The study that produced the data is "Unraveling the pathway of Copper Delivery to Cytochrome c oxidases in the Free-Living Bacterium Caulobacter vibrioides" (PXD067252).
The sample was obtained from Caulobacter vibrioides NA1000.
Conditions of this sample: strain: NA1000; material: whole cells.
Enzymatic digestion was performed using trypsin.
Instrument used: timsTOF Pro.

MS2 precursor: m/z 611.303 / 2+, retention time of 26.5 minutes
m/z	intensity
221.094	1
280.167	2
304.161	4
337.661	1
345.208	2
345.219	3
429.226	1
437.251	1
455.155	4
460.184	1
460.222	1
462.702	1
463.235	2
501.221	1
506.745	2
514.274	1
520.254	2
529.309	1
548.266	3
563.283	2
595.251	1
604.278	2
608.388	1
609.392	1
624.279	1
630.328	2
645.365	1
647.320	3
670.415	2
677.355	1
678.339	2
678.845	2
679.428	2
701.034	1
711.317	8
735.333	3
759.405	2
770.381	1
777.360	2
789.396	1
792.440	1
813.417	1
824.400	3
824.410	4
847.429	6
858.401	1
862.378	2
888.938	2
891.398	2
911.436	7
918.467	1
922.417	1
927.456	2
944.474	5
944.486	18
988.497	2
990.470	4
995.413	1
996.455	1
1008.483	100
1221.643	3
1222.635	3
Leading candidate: NVPSLTM[Oxidation]QGMK
Est. probability: 95%
Modified residues: oxidation on M7
Intensity explained: 61%
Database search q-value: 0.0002
Organism: Caulobacter vibrioides
Annotated peaks: 463.235 y4 | 711.317 y6 +TM[Oxidation] | 824.400 y7 +L | 911.436 y8 +S | 1008.483 y9 +P | 647.320 y6-CH4SO | 847.429 y8-CH4SO | 944.486 y9-CH4SO | 990.470 y9-H2O